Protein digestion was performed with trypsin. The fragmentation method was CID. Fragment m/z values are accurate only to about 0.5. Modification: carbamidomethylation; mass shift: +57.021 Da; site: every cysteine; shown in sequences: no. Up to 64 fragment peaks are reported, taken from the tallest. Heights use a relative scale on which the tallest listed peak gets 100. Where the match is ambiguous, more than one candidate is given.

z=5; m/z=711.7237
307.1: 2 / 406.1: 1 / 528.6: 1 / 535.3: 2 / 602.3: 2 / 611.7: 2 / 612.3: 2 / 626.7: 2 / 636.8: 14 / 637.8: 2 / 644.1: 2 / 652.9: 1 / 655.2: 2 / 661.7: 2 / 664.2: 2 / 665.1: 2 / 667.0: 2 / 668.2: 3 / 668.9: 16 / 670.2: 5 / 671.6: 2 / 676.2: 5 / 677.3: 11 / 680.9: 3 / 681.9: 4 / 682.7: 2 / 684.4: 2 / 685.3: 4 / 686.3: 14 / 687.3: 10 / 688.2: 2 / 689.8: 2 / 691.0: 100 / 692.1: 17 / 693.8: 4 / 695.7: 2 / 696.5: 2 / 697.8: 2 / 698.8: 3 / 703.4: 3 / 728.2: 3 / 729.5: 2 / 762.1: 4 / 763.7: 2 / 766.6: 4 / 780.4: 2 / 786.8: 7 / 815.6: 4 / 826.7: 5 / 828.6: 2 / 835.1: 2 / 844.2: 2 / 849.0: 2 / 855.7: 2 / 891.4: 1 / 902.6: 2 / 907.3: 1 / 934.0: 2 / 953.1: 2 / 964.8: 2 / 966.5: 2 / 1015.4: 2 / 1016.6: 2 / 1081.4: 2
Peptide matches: no reliable match
Observed mass: 3553.582 Da